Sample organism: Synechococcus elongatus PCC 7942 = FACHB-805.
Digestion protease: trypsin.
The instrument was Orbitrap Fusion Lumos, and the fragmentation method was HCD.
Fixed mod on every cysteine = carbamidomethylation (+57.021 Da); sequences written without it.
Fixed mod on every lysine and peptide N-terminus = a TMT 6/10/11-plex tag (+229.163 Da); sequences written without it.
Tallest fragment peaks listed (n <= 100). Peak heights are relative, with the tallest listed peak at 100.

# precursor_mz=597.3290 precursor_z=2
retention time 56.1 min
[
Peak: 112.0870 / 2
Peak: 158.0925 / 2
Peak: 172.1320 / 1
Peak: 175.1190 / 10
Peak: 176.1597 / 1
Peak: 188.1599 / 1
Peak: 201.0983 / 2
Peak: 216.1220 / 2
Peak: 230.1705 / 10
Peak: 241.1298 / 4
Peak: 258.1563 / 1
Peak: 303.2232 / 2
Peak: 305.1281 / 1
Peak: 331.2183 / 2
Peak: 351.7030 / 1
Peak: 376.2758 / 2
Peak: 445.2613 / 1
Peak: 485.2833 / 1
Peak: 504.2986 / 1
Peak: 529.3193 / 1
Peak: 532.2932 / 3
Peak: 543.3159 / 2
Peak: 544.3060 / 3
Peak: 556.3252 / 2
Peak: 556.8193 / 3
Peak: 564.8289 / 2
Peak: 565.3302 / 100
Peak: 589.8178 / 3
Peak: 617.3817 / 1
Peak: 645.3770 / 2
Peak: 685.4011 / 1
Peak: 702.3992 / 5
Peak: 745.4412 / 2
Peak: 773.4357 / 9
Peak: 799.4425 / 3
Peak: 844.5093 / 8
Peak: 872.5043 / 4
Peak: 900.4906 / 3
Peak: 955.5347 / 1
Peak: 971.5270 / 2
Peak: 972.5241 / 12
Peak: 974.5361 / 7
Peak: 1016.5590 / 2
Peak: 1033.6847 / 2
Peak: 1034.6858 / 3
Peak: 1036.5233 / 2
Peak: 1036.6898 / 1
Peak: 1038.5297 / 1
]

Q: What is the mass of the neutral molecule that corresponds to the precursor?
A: Taking the proton mass 1.00728 off the m/z and then multiplying by 2 gives 1192.643 Da.

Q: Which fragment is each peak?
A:
- prec-CH4SO++, 565.3302
- tag ion, 230.1705
- y1, 175.1190
- b6, 773.4357
- a7, 844.5093
- b5, 702.3992
- b7, 872.5043
- b3, 532.2932
- y8-CH4SO, 799.4425
- b1, 331.2183
- y1-NH3, 158.0925
- b4, 645.3770
- R-NH3 immonium, 112.0870
- a6, 745.4412
- a1, 303.2232
- y2-NH3, 305.1281
- a4, 617.3817
- b2, 445.2613
- y5-CH4SO, 485.2833
- y7-CH4SO, 685.4011
- a3, 504.2986
- y2-CH4SO, 258.1563
- b8-CH4SO, 955.5347

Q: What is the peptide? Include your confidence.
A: {"TNSLGAVM(ox)R": "very strong, 99%"}

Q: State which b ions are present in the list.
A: b1, b2, b3, b4, b5, b6 and b7.

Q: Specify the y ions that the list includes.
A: y1.

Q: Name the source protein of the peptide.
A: Asparagine--tRNA ligase (asnS, Q31Q07), residues 128 to 136 (not unique: other genes encoding it, 1).